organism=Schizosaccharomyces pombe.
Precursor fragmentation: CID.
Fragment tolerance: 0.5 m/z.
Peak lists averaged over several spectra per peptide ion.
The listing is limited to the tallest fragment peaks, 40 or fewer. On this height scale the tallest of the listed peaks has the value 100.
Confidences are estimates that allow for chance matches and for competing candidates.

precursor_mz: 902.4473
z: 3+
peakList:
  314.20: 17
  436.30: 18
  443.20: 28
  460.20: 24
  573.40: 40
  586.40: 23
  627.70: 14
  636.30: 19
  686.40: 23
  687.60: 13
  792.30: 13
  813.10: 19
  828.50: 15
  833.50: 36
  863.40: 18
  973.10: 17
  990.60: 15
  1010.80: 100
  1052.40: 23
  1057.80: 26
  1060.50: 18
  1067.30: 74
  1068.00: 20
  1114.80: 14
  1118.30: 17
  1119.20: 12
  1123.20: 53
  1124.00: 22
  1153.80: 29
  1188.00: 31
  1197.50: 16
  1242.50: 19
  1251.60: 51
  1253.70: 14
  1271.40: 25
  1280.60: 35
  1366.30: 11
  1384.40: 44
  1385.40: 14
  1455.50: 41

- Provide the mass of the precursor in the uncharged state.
  That works out to 2704.320 Da: (m/z − 1.00728) × 3.

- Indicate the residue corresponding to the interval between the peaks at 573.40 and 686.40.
  Gap: 113.00 | Match: leucine or isoleucine (L/I) | Residue mass: 113.08

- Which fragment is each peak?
  460.20 -> y4+ | 573.40 -> y5+ +L | 686.40 -> y6+ +L | 833.50 -> y7+ +F | 1060.50 -> y19++ | 1118.30 -> y20++ +D | 1153.80 -> y21++ +A | 1197.50 -> y22++ +S | 1253.70 -> y23++ +L | 586.40 -> b6+ | 636.30 -> b12++ | 1384.40 -> b13+ +I | 1455.50 -> b14+ +A | 1010.80 -> b19++ | 1067.30 -> b20++ +L | 1123.20 -> b21++ +L | 1188.00 -> b22++ +Q | 1251.60 -> b23++ +Q | 1280.60 -> b24++ +G | 314.20 -> y3-H2O+ | 828.50 -> b16-H2O++ | 1114.80 -> b21-H2O++ | 1242.50 -> b23-H2O++ | 443.20 -> y4-NH3+ or a5+ | 1271.40 -> b12+ or b24-H2O++ | 687.60 -> y6+ M+1 | 1385.40 -> b13+ M+1

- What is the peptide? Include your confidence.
  QALSADPEC[Carbamidomethyl]DIAIASMAQFLLQQGK (prob. 99%)